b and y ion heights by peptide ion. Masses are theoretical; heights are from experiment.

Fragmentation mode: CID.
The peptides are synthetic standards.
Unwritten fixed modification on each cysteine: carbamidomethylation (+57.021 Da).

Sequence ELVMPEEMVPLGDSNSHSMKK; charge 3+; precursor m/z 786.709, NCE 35
243.13 1 b2
247.14 1 y4++
315.67 1 y5++
342.20 2 b3
359.19 1 y6++
406.25 1 y3
416.21 1 y7++
459.73 1 y8++
473.24 2 b4
493.28 1 y4
517.24 1 y9++
545.75 1 y10++
570.30 1 b5
602.29 1 y11++
630.34 1 y5
650.82 3 y12++
699.34 1 b6
700.35 2 y13++
717.37 1 y6
765.87 4 y14++
828.38 1 b7
830.40 2 y15++
831.41 1 y7
894.92 2 y16++
918.45 1 y8
933.42 1 b17++
943.44 100 y17++
959.42 1 b8
1008.96 23 y18++
1033.47 1 y9
1042.46 1 b19++
1058.49 13 b9
1058.50 13 y19++
1090.49 1 y10
1106.51 2 b20++
1155.54 1 b10
1203.58 1 y11
1268.63 1 b11
1300.63 1 y12
1325.65 1 b12

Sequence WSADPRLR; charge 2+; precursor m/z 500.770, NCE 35
175.12 5 y1
271.18 100 y4++
274.12 7 b2
288.20 4 y2
345.16 2 b3
357.17 1 b6++
364.21 3 y6++
407.73 7 y7++
413.71 1 b7++
444.30 9 y3
460.18 43 b4
541.36 77 y4
557.24 1 b5
656.38 2 y5
713.34 1 b6
727.42 4 y6
814.45 1 y7
826.42 4 b7

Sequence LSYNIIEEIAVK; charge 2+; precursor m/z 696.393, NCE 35
201.12 1 b2
246.18 3 y2
317.22 10 y3
364.19 1 b3
401.24 1 y7++
430.30 8 y4
457.78 1 y8++
478.23 10 b4
514.80 1 y9++
559.34 11 y5
591.31 27 b5
596.33 22 y10++
639.85 2 y11++
688.39 29 y6
704.40 3 b6
801.47 100 y7
833.44 3 b7
914.56 20 y8
962.48 4 b8
1028.60 18 y9
1075.57 7 b9
1146.60 5 b10
1191.66 15 y10
1245.67 10 b11
1278.69 5 y11

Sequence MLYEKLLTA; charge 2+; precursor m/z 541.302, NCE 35
191.10 3 y2
245.13 8 b2
273.19 1 y5++
304.19 1 y3
333.17 1 b5++
408.20 2 b3
417.27 1 y4
419.24 4 y7++
446.25 2 b7++
496.78 100 b8++
545.37 1 y5
674.41 5 y6
778.42 2 b6
837.47 26 y7
891.50 7 b7
950.56 2 y8
992.55 2 b8

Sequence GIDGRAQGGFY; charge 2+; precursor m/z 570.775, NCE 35
171.11 6 b2
182.08 18 y1
250.13 1 b5++
286.14 6 b3
329.15 33 y2
343.16 4 b4
378.19 1 b8++
386.17 8 y3
399.70 2 y7++
428.21 2 y8++
443.19 32 y4
480.24 100 b10++
485.72 99 y9++
499.26 18 b5
542.26 29 y10++
642.29 15 y6
698.36 71 b7
755.38 16 b8
798.39 5 y7
812.40 31 b9
855.41 15 y8
959.47 66 b10
970.44 87 y9

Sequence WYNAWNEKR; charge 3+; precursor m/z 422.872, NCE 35
152.11 4 y2++
175.12 3 y1
216.63 1 y3++
273.65 32 y4++
303.21 6 y2
350.15 17 b2
366.69 10 y5++
402.21 71 y6++
432.26 2 y3
459.23 100 y7++
464.19 3 b3
535.23 3 b4
540.76 69 y8++
546.30 9 y4
546.75 8 b8++
721.31 1 b5
732.38 2 y5
803.42 1 y6
835.35 1 b6
917.46 1 y7
964.39 1 b7

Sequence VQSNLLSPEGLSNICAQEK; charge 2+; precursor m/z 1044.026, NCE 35
315.17 2 b3
404.21 1 y3
429.21 1 b4
475.25 3 y4
531.77 1 y9++
542.29 3 b5
560.28 1 y10++
624.80 1 y11++
635.28 15 y5
655.38 10 b6
716.84 1 y13++
742.41 9 b7
748.37 4 y6
773.38 1 y14++
829.92 1 y15++
862.41 7 y7
886.95 1 y16++
930.46 8 y17++
949.44 22 y8
968.50 4 b9
994.49 1 y18++
1025.53 3 b10
1062.52 4 y9
1119.55 15 y10
1138.61 7 b11
1225.64 2 b12
1248.59 3 y11
1339.69 2 b13
1345.64 100 y12
1432.67 69 y13
1452.77 8 b14
1545.76 15 y14
1612.80 2 b15
1658.84 2 y15
1683.84 2 b16
1772.88 1 y16
1811.90 1 b17
1859.92 2 y17
1940.94 1 b18

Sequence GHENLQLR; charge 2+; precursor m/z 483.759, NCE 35
175.12 7 y1
195.09 40 b2
288.20 9 y2
322.20 1 y5++
324.13 20 b3
340.16 1 b6++
396.70 1 b7++
416.26 13 y3
438.17 6 b4
455.25 15 y7++
529.35 8 y4
551.26 7 b5
643.39 37 y5
679.32 4 b6
772.43 100 y6
792.40 4 b7